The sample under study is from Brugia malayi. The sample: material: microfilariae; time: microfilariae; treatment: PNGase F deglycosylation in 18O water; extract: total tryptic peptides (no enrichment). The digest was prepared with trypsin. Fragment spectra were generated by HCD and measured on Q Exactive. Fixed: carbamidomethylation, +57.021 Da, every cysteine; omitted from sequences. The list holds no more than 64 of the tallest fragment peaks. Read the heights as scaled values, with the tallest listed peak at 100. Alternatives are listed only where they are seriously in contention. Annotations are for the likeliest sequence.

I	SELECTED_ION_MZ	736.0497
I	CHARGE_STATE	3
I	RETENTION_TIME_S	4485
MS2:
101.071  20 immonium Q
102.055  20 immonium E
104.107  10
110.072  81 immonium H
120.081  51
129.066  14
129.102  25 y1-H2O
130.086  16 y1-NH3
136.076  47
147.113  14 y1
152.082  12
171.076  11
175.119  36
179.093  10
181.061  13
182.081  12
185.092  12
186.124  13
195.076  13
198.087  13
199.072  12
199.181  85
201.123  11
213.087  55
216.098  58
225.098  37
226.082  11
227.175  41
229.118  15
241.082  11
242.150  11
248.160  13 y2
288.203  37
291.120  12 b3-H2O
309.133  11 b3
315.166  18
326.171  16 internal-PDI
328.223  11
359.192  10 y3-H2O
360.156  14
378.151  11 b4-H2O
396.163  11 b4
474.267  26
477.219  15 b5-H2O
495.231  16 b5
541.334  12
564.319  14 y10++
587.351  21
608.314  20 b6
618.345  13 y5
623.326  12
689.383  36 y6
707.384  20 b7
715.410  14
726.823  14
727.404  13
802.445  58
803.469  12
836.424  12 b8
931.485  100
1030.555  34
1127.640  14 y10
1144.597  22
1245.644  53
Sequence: NGHSVLVEENPDIIALQETK
Estimated probability: 0.99
Also possible: none close
Modified residues: none | Molecular formula: C95H156N26O34 | Monoisotopic mass: 2205.1277 Da | Precursor mass error: -0.2 ppm | Share of listed intensity explained: 28% | Backbone bonds with an ion: 11 of 19 | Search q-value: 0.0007 | Species: Brugia malayi | Precursor neutral mass: 2205.127 Da | Stretches of unproven order: N1-H3, E9-N10, P11-I14, L16-E18